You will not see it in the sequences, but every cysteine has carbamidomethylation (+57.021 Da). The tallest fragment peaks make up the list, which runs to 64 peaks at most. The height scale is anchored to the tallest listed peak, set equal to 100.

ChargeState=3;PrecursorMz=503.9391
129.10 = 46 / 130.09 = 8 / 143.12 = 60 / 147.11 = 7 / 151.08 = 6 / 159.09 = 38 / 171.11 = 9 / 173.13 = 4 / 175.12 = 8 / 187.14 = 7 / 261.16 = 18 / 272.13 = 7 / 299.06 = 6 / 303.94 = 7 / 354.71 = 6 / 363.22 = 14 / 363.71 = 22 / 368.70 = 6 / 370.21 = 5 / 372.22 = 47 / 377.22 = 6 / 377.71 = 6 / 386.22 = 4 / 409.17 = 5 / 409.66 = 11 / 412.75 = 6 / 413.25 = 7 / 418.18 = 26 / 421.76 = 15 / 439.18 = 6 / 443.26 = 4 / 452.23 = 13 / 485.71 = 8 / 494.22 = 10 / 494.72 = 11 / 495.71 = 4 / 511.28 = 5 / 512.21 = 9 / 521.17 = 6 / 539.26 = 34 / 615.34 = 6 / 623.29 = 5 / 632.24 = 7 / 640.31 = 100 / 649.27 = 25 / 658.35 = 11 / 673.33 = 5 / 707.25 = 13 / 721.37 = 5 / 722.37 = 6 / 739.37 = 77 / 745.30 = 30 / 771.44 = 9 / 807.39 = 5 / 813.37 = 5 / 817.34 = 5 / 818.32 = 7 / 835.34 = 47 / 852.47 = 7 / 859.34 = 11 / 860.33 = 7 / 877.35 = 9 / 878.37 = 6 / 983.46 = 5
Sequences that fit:
  KGEKNTIVTSYNR [99%]
Modifications: none
Chemical formula: C64H108N20O22
Precursor error: +0.5 ppm
Cleavages seen: 7 of 12
Protein match: Aconitate hydratase, mitochondrial (Aco2, Q99KI0)
Measured neutral mass: 1508.795 Da
What each peak is:
129.10 = 46 unknown / 130.09 = 8 unknown / 143.12 = 60 unknown / 147.11 = 7 unknown / 151.08 = 6 unknown / 159.09 = 38 unknown / 171.11 = 9 unknown / 173.13 = 4 unknown / 175.12 = 8 y1 / 187.14 = 7 unknown / 261.16 = 18 unknown / 272.13 = 7 y2-NH3 / 299.06 = 6 unknown / 303.94 = 7 unknown / 354.71 = 6 unknown / 363.22 = 14 unknown / 363.71 = 22 unknown / 368.70 = 6 unknown / 370.21 = 5 unknown / 372.22 = 47 unknown / 377.22 = 6 b7-H2O²⁺ / 377.71 = 6 unknown / 386.22 = 4 b7²⁺ / 409.17 = 5 unknown / 409.66 = 11 unknown / 412.75 = 6 unknown / 413.25 = 7 unknown / 418.18 = 26 unknown / 421.76 = 15 unknown / 439.18 = 6 unknown / 443.26 = 4 b4 / 452.23 = 13 y3 / 485.71 = 8 unknown / 494.22 = 10 unknown / 494.72 = 11 unknown / 495.71 = 4 unknown / 511.28 = 5 unknown / 512.21 = 9 unknown / 521.17 = 6 unknown / 539.26 = 34 y4 / 615.34 = 6 unknown / 623.29 = 5 unknown / 632.24 = 7 unknown / 640.31 = 100 y5 / 649.27 = 25 unknown / 658.35 = 11 b6 / 673.33 = 5 unknown / 707.25 = 13 unknown / 721.37 = 5 y6-H2O / 722.37 = 6 unknown / 739.37 = 77 y6 / 745.30 = 30 unknown / 771.44 = 9 b7 / 807.39 = 5 unknown / 813.37 = 5 unknown / 817.34 = 5 unknown / 818.32 = 7 unknown / 835.34 = 47 unknown / 852.47 = 7 unknown / 859.34 = 11 unknown / 860.33 = 7 unknown / 877.35 = 9 unknown / 878.37 = 6 unknown / 983.46 = 5 unknown

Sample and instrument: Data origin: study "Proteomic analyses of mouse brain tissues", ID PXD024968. Organism of origin: Mus musculus. The digesting enzyme was trypsin. MS/MS on Q Exactive HF, fragmentation by HCD.